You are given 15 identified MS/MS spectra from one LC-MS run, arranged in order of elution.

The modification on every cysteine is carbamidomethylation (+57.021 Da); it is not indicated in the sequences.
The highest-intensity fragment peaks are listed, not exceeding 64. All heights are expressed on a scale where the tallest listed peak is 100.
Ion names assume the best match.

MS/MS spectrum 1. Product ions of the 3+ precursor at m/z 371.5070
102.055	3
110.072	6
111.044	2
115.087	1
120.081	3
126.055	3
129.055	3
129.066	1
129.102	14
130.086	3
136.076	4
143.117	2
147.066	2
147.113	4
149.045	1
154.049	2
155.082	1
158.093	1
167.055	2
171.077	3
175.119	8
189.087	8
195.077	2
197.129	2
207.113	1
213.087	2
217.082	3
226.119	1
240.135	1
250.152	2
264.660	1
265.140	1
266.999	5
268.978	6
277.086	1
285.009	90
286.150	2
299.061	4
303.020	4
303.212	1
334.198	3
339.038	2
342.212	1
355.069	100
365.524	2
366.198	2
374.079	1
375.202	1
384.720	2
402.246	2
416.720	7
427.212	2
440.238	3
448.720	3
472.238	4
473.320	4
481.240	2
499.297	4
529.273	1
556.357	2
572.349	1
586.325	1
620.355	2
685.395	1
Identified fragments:
y1 147.113
y2 303.212
y4 473.320
y5 620.355
y6^2 375.202
y7^2 448.720
b2 217.082
y1-H2O 129.102
y1-NH3 130.086
y5-CH4SO 556.357
y6-CH4SO 685.395
y6-H2O^2 366.198
y7-CH4SO^2 416.720
a2 189.087
imm. E 102.055
Candidates:
1) SEM(ox)EM(ox)GLRK, 0.90
Modified residues: oxidation on M3 and oxidation on M5; Theoretical neutral mass: 1111.5002 Da; Backbone bonds with an ion: 6 of 8

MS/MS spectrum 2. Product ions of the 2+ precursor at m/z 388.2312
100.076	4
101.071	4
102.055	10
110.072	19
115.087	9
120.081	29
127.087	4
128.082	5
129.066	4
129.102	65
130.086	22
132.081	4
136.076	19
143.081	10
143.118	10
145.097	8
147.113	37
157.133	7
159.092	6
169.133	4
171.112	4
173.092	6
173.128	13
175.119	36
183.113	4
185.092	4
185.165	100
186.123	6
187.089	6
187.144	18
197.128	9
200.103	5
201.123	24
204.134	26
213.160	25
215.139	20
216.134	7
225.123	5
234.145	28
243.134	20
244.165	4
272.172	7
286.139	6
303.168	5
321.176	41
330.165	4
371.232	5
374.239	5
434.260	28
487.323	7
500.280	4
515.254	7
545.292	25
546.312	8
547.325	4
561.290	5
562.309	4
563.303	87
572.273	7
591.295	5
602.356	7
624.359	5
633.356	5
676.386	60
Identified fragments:
y1 147.113
y2 234.145
y3 321.176
y4 434.260
y5 563.303
y6 676.386
b2 213.160
y1-H2O 129.102
y1-NH3 130.086
y2-H2O 216.134
y3-H2O 303.168
y5-H2O 545.292
a2 185.165
internal-LS-CO 173.128
internal-LS-H2O 183.113
internal-LS 201.123
internal-LE-CO 215.139
internal-LE-H2O 225.123
internal-LE 243.134
internal-ELS 330.165
imm. E 102.055
Candidates:
1) VLELSSK, 0.99
Modified residues: none; Theoretical neutral mass: 774.4487 Da; Backbone bonds with an ion: 6 of 6

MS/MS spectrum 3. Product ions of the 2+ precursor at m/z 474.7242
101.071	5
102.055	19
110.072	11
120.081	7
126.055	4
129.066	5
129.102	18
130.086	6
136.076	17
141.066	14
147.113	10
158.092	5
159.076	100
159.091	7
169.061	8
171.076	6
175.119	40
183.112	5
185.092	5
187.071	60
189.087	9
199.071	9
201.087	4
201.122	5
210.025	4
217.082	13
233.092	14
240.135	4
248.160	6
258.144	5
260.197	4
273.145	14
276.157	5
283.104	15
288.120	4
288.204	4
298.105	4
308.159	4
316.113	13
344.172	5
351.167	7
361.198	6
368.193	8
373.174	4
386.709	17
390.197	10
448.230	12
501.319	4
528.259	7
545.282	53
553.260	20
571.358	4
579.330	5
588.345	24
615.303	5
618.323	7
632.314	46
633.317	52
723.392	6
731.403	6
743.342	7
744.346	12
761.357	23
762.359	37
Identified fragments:
y1 147.113
y2 276.157
y3 390.197
y4 553.260
b2 169.061
b3 283.104
y1-H2O 129.102
y1-NH3 130.086
y2-H2O 258.144
y3-NH3 373.174
a2 141.066
imm. Q 101.071
imm. E 102.055
imm. Y 136.076
Candidates:
1) (pyro)-QGNIYNEK, 0.90
Modified residues: cyclisation to pyroglutamate on the N-terminus; Theoretical neutral mass: 947.4349 Da; Backbone bonds with an ion: 6 of 7
Likely also present: DAESPSWR (2+, m/z 474.21): y1 175.119, b2 187.071, b3 316.113, y2 361.198, y3 448.230, y4 545.282, y5 632.314, y6 761.357

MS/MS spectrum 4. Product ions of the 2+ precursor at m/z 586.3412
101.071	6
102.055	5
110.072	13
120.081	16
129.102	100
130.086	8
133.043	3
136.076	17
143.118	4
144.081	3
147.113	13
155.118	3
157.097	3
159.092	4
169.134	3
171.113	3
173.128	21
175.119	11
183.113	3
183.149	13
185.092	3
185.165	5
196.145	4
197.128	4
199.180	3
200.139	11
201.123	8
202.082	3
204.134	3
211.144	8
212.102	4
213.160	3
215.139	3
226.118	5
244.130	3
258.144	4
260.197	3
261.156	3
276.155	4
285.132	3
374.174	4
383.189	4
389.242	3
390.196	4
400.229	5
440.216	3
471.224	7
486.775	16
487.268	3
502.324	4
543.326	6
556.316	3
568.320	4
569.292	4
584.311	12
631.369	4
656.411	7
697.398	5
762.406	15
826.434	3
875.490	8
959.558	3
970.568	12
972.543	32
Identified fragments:
y1 147.113
y2 276.155
y3 389.242
y4 502.324
y5 631.369
y6 762.406
y7 875.490
y8 972.543
y8^2 486.775
b2 200.139
y1-H2O 129.102
y1-NH3 130.086
y2-H2O 258.144
b2-NH3 183.113
internal-LME 374.174
internal-PLME 471.224
internal-PLMEL 584.311
internal-PLMELI 697.398
imm. E 102.055
Candidates:
1) AKPLMELIEK, 0.99
Modified residues: none; Theoretical neutral mass: 1170.6682 Da; Backbone bonds with an ion: 8 of 9

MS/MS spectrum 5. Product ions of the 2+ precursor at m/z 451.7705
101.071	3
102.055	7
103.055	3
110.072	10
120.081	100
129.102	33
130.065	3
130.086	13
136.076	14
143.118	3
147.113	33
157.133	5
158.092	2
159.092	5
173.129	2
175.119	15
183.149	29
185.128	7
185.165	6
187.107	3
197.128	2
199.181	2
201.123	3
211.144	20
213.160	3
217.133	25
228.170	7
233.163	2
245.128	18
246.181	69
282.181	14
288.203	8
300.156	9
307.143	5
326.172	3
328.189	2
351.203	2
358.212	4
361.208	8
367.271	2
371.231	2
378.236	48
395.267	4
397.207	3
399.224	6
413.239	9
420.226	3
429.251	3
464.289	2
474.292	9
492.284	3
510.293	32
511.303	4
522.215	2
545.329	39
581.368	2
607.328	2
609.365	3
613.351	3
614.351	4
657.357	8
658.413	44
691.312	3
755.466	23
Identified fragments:
y1 147.113
y2 246.181
y3 361.208
y4 474.292
y5 545.329
y6 658.413
y7 755.466
y7^2 378.236
b2 245.128
b3 358.212
b4 429.251
b6 657.357
y1-H2O 129.102
y1-NH3 130.086
y2-H2O 228.170
a2 217.133
internal-LA-CO 157.133
internal-PL-CO 183.149
internal-LA 185.128
internal-PL 211.144
internal-PLA 282.181
internal-ALD 300.156
internal-LDV 328.189
internal-PLAL 395.267
internal-ALDV 399.224
internal-LALD 413.239
internal-PLALD 510.293
imm. F 120.081
Candidates:
1) FPLALDVK, 0.99
Modified residues: none; Theoretical neutral mass: 901.5273 Da; Backbone bonds with an ion: 7 of 7

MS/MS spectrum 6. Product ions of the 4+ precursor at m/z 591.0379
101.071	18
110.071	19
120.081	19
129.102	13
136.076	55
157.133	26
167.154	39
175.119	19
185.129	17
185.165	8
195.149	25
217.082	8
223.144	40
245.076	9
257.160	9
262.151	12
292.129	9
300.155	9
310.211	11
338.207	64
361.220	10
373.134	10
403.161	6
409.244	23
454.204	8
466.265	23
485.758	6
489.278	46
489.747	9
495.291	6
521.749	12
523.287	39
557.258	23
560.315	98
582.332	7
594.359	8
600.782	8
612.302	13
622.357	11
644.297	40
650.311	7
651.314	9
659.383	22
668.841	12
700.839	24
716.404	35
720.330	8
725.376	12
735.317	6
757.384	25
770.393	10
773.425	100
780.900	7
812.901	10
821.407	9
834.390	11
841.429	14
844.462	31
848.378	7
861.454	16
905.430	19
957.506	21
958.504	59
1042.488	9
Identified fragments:
y1 175.119
y5 735.317
y6 834.390
y7 905.430
y8 1042.488
y8^2 521.749
y10^2 600.782
y11^2 644.297
y12^2 700.839
y13^2 757.384
y14^2 821.407
b2 185.129
b3 300.155
b5 557.258
b7 848.378
y6-CH4SO 770.393
y7-CH4SO 841.429
y8-CH4SO^2 489.747
y11-CH4SO^2 612.302
y12-CH4SO^2 668.841
y14-NH3^2 812.901
a2 157.133
internal-DEQ 373.134
imm. Q 101.071
imm. H 110.071
imm. F 120.081
imm. Y 136.076
Candidates:
1) LADEQYQLLSSAHAVEM(ox)FHR, 0.99
Modified residues: oxidation on M17; Theoretical neutral mass: 2360.1219 Da; Backbone bonds with an ion: 13 of 19

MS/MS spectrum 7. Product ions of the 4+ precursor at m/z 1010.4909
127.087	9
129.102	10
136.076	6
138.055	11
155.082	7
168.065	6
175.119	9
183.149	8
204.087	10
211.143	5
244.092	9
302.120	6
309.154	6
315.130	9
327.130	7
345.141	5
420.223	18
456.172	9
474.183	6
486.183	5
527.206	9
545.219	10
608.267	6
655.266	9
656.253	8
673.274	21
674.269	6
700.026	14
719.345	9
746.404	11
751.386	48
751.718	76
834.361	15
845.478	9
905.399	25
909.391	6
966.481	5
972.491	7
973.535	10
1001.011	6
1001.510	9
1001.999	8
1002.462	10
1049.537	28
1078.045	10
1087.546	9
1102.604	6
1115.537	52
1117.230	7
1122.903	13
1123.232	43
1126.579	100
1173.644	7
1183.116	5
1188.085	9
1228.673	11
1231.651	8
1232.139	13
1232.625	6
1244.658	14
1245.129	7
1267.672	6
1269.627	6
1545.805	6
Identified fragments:
y1 175.119
y6 746.404
y7 845.478
y9 1102.604
y10 1173.644
y14 1545.805
y18^2 972.491
y19^2 1001.011
y20^2 1049.537
y20^3 700.026
y21^2 1078.045
y22^2 1126.579
y22^3 751.386
y23^2 1183.116
y24^2 1231.651
y34^3 1122.903
b3 345.141
b4 474.183
b5 545.219
b6 673.274
b3-H2O 327.130
b4-H2O 456.172
b5-H2O 527.206
b6-H2O 655.266
b6-NH3 656.253
internal-PG-CO 127.087
internal-PG 155.082
internal-PL-CO 183.149
internal-PL 211.143
internal-NE 244.092
internal-PGPG 309.154
internal-NEA 315.130
internal-PPGPA 420.223
internal-PSDDA 486.183
y22^3 M+1 751.718
y19^2 M+1 1001.510
y34^3 M+1 1123.232
Candidates:
1) ETNEAQPPGPAPSDDAPLPGPGPSDVSDVAAEKVEVELTR, 0.90
Modified residues: none; Theoretical neutral mass: 4037.9342 Da; Backbone bonds with an ion: 17 of 39

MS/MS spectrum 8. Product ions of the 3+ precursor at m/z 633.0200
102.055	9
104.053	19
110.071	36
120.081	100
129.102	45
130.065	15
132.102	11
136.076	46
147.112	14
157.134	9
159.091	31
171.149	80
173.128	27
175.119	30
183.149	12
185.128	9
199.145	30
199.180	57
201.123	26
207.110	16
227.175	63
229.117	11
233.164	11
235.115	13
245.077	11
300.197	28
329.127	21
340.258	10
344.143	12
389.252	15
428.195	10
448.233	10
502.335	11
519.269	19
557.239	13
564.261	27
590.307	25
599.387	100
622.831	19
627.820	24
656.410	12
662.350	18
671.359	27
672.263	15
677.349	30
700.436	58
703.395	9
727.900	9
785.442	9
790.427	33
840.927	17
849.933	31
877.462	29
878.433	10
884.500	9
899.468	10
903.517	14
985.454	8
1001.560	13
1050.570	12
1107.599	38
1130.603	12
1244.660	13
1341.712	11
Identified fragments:
y1 175.119
y3 389.252
y4 502.335
y5 599.387
y5^2 300.197
y6 700.436
y9 1001.560
y10 1130.603
b2 227.175
b3 340.258
a2 199.180
internal-PAC 329.127
internal-VED 344.143
internal-PACV 428.195
internal-PACVE 557.239
internal-PACVED 672.263
imm. E 102.055
Candidates:
1) LLLPACVEDSVTPITLR, 0.99
Modified residues: only the fixed ones; Theoretical neutral mass: 1896.0390 Da; Backbone bonds with an ion: 9 of 16
Likely also present: VVEDLPHGFLSLAALCR (3+, m/z 633.01): b2 199.145, y3 448.233, y4 519.269, y5 590.307, y6 703.395, y7 790.427, y9 1050.570, y10 1107.599, y11 1244.660, y12 1341.712

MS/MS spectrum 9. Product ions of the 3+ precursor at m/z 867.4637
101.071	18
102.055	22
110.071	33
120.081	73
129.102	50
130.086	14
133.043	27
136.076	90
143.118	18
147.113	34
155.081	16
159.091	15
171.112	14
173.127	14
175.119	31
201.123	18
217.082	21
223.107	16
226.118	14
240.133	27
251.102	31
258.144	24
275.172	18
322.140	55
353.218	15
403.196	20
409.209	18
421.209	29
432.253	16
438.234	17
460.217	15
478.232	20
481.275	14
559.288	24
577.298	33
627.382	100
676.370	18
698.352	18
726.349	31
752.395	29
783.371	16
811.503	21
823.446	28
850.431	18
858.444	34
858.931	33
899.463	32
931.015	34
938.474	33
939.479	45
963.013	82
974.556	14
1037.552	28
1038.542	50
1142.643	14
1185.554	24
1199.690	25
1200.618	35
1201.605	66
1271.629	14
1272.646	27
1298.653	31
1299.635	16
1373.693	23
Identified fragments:
y1 147.113
y2 275.172
y6 627.382
y8 811.503
y9 974.556
y11 1142.643
y12 1199.690
y19^2 963.013
b2 251.102
b3 322.140
b4 421.209
b6 577.298
b7 676.370
y1-H2O 129.102
y1-NH3 130.086
y2-NH3 258.144
y19-CH4SO^2 931.015
b4-H2O 403.196
b6-H2O 559.288
a2 223.107
internal-GPA 226.118
internal-PAA 240.133
internal-VGVP 353.218
internal-VPPD 409.209
internal-PAALQ 481.275
imm. Q 101.071
imm. Y 136.076
Candidates:
1) SYAVVGVPPDVM(ox)GIGPAYAIPAALQK, 0.90
Modified residues: oxidation on M12; Theoretical neutral mass: 2599.3720 Da; Backbone bonds with an ion: 12 of 25

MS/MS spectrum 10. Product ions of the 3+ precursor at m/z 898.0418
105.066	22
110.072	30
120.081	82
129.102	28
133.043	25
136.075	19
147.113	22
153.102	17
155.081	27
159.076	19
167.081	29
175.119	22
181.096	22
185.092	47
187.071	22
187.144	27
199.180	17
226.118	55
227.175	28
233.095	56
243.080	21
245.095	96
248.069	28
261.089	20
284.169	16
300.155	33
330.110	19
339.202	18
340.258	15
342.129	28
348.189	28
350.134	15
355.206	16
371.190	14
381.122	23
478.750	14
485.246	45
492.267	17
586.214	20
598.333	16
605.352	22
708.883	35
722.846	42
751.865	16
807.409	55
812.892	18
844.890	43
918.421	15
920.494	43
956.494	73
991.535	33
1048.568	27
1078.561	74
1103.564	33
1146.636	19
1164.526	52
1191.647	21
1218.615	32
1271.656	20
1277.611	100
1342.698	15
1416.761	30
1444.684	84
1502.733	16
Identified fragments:
y1 147.113
y3 348.189
y4 485.246
y5 598.333
y8 956.494
y8^2 478.750
y9 1103.564
y12 1444.684
y12^2 722.846
y14^2 844.890
y15^2 918.421
b2 261.089
y1-H2O 129.102
y14-CH4SO^2 812.892
b2-H2O 243.080
b3-H2O 330.110
a2 233.095
internal-PED 342.129
internal-FSD 350.134
internal-PM(ox)PED 586.214
imm. H 110.072
imm. F 120.081
imm. C(cam) 133.043
Candidates:
1) EMSCFSDFPM(ox)PEDFPNFLHNSK, 0.90
Modified residues: oxidation on M10; Theoretical neutral mass: 2691.1080 Da; Backbone bonds with an ion: 10 of 21

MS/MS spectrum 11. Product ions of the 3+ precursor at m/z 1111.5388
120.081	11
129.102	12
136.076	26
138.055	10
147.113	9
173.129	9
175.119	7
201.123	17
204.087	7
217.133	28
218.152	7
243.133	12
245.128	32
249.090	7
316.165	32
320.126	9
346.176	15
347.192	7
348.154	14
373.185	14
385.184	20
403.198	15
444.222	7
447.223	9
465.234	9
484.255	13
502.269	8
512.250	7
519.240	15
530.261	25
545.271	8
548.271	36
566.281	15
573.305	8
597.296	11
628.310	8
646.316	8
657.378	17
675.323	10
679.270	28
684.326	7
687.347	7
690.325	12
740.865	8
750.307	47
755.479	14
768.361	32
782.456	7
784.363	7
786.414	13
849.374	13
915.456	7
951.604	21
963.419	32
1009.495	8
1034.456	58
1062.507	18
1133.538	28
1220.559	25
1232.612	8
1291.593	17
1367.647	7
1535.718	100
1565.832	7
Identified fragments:
y1 147.113
y2 218.152
y3 347.192
y5 519.240
y6 679.270
y7 750.307
y8 849.374
y9 963.419
y10 1034.456
y12 1220.559
y13 1291.593
y15 1535.718
y15^2 768.361
b2 201.123
b4 465.234
b5 566.281
b9 1009.495
y1-H2O 129.102
b3-H2O 346.176
b4-H2O 447.223
b5-H2O 548.271
b13-H2O 1367.647
a2 173.129
internal-PF-CO 217.133
internal-LE 243.133
internal-PF 245.128
internal-PFA 316.165
internal-PFQ 373.185
internal-PFAS 403.198
internal-PFQA 444.222
internal-PFASV 502.269
internal-PFQAT 545.271
internal-PFASVA 573.305
internal-PFQATT 646.316
imm. F 120.081
imm. Y 136.076
Candidates:
1) VTYTTPFQATTSSLEAVPFASVANVACGDEAK, 0.99
Modified residues: only the fixed ones; Theoretical neutral mass: 3331.5918 Da; Backbone bonds with an ion: 16 of 31

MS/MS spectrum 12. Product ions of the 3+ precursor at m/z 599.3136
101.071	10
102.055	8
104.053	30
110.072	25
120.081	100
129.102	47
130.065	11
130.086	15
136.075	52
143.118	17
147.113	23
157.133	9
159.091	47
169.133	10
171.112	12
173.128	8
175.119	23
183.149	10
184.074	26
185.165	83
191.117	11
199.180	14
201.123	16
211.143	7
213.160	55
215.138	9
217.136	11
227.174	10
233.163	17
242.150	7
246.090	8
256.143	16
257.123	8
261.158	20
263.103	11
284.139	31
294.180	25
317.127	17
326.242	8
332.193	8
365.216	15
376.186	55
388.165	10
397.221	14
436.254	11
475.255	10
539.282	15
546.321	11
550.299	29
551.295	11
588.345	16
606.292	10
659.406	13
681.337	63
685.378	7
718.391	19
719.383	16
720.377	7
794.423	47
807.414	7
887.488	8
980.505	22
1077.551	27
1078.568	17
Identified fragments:
y1 147.113
y2 294.180
y3 365.216
y4 436.254
y5 550.299
y6 681.337
y7 794.423
y8 980.505
y9 1077.551
y9^2 539.282
b2 213.160
b3 326.242
b5 588.345
b6 719.383
y1-H2O 129.102
y1-NH3 130.086
a2 185.165
internal-IF-CO 233.163
internal-MN 246.090
internal-PW-CO 256.143
internal-NAA 257.123
internal-IF 261.158
internal-FD 263.103
internal-PW 284.139
internal-MNA 317.127
internal-IFD 376.186
internal-MNAA 388.165
internal-PWI 397.221
internal-VIFD 475.255
imm. M 104.053
imm. F 120.081
imm. W 159.091
Candidates:
1) IVIFDMPWIMNAAFK, 0.99
Modified residues: none; Theoretical neutral mass: 1794.9201 Da; Backbone bonds with an ion: 12 of 14

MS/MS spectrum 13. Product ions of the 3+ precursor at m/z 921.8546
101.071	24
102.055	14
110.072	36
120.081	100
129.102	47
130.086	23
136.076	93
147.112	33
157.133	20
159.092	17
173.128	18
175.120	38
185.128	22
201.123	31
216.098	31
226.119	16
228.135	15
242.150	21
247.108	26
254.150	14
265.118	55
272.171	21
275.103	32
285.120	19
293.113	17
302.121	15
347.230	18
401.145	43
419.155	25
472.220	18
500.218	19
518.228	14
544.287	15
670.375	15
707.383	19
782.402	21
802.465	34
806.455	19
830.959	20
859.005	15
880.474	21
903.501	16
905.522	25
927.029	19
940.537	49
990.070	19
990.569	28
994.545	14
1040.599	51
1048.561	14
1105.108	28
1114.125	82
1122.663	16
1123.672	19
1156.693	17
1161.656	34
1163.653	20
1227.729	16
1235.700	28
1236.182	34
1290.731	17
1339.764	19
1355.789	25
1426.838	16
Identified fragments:
y1 175.120
y7 707.383
y8 806.455
y9 905.522
y17^2 927.029
y20^2 1105.108
b2 185.128
b10 1048.561
b11 1161.656
b15^2 830.959
b16^2 880.474
a2 157.133
internal-VAG 228.135
imm. Q 101.071
imm. H 110.072
imm. F 120.081
Candidates:
1) ALASVLLQDHIRDLDVVVVSVAGAFR, 0.90
Modified residues: none; Theoretical neutral mass: 2762.5443 Da; Backbone bonds with an ion: 11 of 25
Likely also present: NTSLAGAAFLLLCLLHK (2+, m/z 921.52): y1 147.112, b2 216.098, y5 670.375, y9 1156.693, y10 1227.729, y12 1355.789

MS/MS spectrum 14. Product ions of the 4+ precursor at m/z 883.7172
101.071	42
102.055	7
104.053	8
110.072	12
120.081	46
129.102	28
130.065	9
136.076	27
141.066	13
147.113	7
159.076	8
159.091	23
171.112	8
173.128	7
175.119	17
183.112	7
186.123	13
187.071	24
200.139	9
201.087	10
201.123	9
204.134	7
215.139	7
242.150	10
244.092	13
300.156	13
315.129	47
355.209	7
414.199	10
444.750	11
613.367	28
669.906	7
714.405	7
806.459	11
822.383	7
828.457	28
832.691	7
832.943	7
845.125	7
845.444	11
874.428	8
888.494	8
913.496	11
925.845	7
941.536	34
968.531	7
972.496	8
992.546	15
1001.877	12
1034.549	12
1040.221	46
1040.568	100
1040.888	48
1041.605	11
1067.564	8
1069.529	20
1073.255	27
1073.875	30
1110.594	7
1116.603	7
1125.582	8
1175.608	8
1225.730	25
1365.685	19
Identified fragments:
y1 175.119
y5 613.367
y6 714.405
y7 828.457
y8 941.536
y11 1225.730
y12^2 669.906
y14^2 806.459
y18^2 992.546
y22^3 845.125
y26^3 1001.877
y27^3 1040.221
y28^3 1073.255
b2 187.071
b3 315.129
b4 414.199
a2 159.076
internal-GAL 242.150
imm. Q 101.071
imm. E 102.055
imm. M 104.053
imm. Y 136.076
imm. W 159.091
Candidates:
1) ADQVDTQQLMRVYGALMWSLGKVINTPEVLR, 0.90
Modified residues: none; Theoretical neutral mass: 3530.8378 Da; Backbone bonds with an ion: 14 of 30

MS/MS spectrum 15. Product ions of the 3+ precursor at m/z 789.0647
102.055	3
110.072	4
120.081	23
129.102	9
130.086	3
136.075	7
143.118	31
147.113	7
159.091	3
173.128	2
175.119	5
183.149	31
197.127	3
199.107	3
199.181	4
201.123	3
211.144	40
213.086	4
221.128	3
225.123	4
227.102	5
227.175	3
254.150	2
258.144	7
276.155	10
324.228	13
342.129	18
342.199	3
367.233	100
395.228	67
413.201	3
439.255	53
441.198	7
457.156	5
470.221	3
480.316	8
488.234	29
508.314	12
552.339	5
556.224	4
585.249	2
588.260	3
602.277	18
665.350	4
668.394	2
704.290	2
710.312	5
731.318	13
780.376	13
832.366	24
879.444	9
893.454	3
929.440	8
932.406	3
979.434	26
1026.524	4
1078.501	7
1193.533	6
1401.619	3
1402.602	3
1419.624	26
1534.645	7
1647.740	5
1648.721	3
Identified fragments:
y1 147.113
y2 276.155
y4 488.234
y5 602.277
y6 731.318
y7 832.366
y8 979.434
y9 1078.501
y10 1193.533
y12 1419.624
y12^2 710.312
y13 1534.645
y14 1647.740
y16^2 929.440
b2 225.123
b4 395.228
b5 508.314
y1-H2O 129.102
y1-NH3 130.086
y2-H2O 258.144
y4-H2O 470.221
y5-NH3 585.249
y10-H2O^2 588.260
y12-H2O 1401.619
y12-NH3 1402.602
a2 197.127
a3 254.150
a4 367.233
a5 480.316
internal-IP-CO 183.149
internal-PE-CO 199.107
internal-II-CO 199.181
internal-IP 211.144
internal-DP 213.086
internal-PE 227.102
internal-II 227.175
internal-IIP 324.228
internal-DPE 342.129
internal-LLD 342.199
internal-PLLD 439.255
internal-PEDV 441.198
internal-DPED 457.156
internal-PLLDPE 665.350
imm. E 102.055
imm. F 120.081
Candidates:
1) (pyro)-QLGIIPLLDPEDVFTENPDEK, 0.99
Modified residues: cyclisation to pyroglutamate on the N-terminus; Theoretical neutral mass: 2364.1737 Da; Backbone bonds with an ion: 15 of 20

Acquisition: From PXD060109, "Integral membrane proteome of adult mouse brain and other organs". Source organism: Mus musculus. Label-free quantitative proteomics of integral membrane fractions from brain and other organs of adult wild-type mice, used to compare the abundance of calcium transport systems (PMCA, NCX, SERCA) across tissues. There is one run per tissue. Sample details: genotype: wild type; material: lung; extract: integral membrane fraction (carbonate-extracted); time: adult. Enzymatic digestion was performed using trypsin.